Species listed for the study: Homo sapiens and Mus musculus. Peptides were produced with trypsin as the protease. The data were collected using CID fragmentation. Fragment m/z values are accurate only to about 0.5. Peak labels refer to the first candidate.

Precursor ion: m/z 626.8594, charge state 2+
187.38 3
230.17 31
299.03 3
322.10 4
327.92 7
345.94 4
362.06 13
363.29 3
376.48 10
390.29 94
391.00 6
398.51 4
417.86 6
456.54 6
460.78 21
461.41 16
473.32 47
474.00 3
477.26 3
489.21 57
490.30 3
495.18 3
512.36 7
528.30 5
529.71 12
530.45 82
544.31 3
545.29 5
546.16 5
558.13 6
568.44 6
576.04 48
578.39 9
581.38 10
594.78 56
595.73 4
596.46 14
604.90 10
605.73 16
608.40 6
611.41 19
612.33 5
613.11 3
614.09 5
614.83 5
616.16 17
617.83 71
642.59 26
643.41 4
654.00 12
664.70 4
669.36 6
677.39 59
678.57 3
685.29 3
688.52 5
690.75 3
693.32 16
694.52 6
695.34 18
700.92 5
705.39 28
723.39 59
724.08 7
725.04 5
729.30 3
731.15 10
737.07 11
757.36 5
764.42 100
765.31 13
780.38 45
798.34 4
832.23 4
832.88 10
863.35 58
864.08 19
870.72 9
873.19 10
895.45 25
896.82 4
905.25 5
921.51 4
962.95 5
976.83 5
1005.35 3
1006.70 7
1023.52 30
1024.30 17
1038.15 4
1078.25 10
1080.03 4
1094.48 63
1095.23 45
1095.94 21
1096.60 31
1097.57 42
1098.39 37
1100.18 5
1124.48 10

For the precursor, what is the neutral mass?
The expression (m/z − 1.00728) × 2 evaluates to 1251.704 Da.

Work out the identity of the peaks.
  362.06 a1
  390.29 b1
  473.32 y2
  489.21 b2
  490.30 b2 M+1
  512.36 y3-H2O
  530.45 y3
  617.83 precursor-H2O^2+
  677.39 y4
  678.57 y4 M+1
  695.34 a4
  705.39 b4-H2O
  723.39 b4
  764.42 y5
  765.31 y5 M+1
  780.38 b5
  863.35 y6

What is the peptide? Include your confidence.
[+229.1629]-C[+57.0215]VSFGPK[+229.1629]
P(correct): 99%
Next best: n/a

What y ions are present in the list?
y2, y3, y4, y5 and y6.

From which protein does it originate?
Heat shock 70 kDa protein 4 (Hspa4, Q61316, Mus musculus), residues 38 to 44.

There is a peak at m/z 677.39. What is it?
The annotation at m/z 677.39 is y4, which stands for the last 4 residues (FGPK), charge 1+.